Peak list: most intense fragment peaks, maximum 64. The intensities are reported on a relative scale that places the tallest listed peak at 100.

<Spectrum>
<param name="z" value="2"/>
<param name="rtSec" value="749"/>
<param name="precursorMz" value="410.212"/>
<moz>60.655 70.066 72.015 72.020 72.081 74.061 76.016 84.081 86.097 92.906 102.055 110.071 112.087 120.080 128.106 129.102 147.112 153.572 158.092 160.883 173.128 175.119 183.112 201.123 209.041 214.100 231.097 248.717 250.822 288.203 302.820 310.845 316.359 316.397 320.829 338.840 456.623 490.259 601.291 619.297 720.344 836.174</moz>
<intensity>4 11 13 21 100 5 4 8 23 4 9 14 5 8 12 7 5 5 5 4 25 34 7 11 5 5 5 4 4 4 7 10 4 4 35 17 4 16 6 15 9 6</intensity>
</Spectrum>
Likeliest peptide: VTESLDR (probable)
Calculated monoisotopic mass: 818.4134 Da | Share of listed intensity explained: 55% | Bond coverage: 4 of 6 | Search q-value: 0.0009 | Measured neutral mass: 818.409 Da
Fragment annotation:
ion	m/z
imm(V)	72.081
y1	175.119
a2	173.128
imm(L/I)	86.097
y4	490.259
y5	619.297
b2	201.123
imm(E)	102.055
y6	720.344
b2-H2O	183.112
y5-H2O	601.291
imm(T)	74.061
y1-NH3	158.092
imm(R-NH3)	112.087
TE internal	231.097

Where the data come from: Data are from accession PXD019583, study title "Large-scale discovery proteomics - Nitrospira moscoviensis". Source organism: Nitrospira moscoviensis. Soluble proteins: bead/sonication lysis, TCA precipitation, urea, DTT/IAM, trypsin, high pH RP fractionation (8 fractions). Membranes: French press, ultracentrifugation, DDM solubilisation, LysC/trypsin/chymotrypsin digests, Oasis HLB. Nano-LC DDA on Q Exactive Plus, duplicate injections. Recorded for this sample: run type: fraction series; strain: M-1; genome: NZ_CP011801.1; material: cells; medium: NOB mineral salts medium with nitrite; setting: membrane bioreactor, steady state; extract: soluble protein fraction, high pH reversed-phase fractionated; fraction: high pH fraction 8. The digesting enzyme was trypsin.